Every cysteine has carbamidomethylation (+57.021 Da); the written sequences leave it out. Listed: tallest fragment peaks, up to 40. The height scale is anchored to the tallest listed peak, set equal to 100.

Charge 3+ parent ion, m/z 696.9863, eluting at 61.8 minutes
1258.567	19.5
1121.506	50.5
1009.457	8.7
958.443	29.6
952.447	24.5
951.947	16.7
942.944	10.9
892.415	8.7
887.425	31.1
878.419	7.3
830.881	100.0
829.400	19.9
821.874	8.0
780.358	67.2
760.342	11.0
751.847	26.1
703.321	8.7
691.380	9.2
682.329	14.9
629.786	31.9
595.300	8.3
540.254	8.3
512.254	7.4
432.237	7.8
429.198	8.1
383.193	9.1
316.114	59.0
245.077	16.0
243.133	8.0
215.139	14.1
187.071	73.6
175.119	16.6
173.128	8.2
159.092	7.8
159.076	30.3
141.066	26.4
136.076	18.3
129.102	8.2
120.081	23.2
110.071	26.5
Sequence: ADELTGPFHYEFSYWAR (99%)
Precursor mass error: -0.3 ppm; Intensity explained: 89%; Backbone bonds with an ion: 15 of 16; Measured neutral mass: 2087.937 Da; Residues the ladder does not order: W15-A16
Fragment assignments:
mz,ion
110.071,imm H
120.081,imm F
136.076,imm Y
159.076,a2
159.092,imm W
175.119,y1
187.071,b2
215.139,internal LT
243.133,internal EL
245.077,internal DE
316.114,b3
429.198,b4
432.237,y3
595.300,y4
629.786,y9^2
682.329,y5
703.321,y10^2
751.847,y11^2
780.358,y12^2
821.874,y13-H2O^2
829.400,y6
830.881,y13^2
878.419,y14-H2O^2
887.425,y14^2
942.944,y15-H2O^2
951.947,y15^2
952.447,y15^2 isotope
958.443,y7
1009.457,y16^2
1121.506,y8
1258.567,y9

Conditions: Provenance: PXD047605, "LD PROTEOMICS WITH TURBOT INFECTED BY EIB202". Sample species: Scophthalmus maximus. Protease used: trypsin. MS2 spectra: HCD, acquired on Q Exactive HF.